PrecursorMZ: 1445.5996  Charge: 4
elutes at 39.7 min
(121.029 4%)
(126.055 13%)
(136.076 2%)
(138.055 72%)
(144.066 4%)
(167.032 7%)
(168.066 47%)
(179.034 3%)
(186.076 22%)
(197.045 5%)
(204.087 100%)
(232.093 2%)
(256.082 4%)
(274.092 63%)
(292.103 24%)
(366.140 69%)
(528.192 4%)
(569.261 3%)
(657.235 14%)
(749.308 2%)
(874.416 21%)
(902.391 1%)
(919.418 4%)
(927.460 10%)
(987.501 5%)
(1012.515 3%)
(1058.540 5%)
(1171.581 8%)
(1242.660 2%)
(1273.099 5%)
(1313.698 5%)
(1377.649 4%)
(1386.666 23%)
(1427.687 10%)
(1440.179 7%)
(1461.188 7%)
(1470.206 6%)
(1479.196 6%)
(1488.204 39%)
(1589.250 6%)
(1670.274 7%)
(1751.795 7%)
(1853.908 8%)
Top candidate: NISDGFDGIPDNVDAALALPAHSYSGR, glycosylated (about 3007 Da of glycan, composition uncertain)
ID confidence: 0.90
Assignments:
  136.076 Imm-Y
  138.055 HexNAc fragment oxonium
  144.066 HexNAc fragment oxonium
  168.066 HexNAc-2H2O oxonium
  186.076 HexNAc-H2O oxonium
  204.087 HexNAc oxonium
  274.092 NeuAc-H2O oxonium
  292.103 NeuAc oxonium
  366.140 HexHexNAc oxonium
  528.192 Hex2HexNAc oxonium
  569.261 y5+
  657.235 HexHexNAcNeuAc oxonium
  749.308 b7+
  874.416 y8+
  902.391 b9-NH3+
  919.418 b9+
  927.460 y18++
  987.501 y9+
  1012.515 y20++
  1058.540 y10+
  1242.660 y12+
  1273.099 y25++
  1313.698 y13+
  1386.666 Y0++
  1488.204 Y1++
  1751.795 Y4++
  1853.908 y18+

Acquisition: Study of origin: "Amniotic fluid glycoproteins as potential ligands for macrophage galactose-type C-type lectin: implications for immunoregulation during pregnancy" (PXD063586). Organism(s): Homo sapiens. Conditions of this sample: material: amniotic fluid. Proteolytic enzyme: trypsin. Measurements were performed with Orbitrap Exploris 480 as the instrument.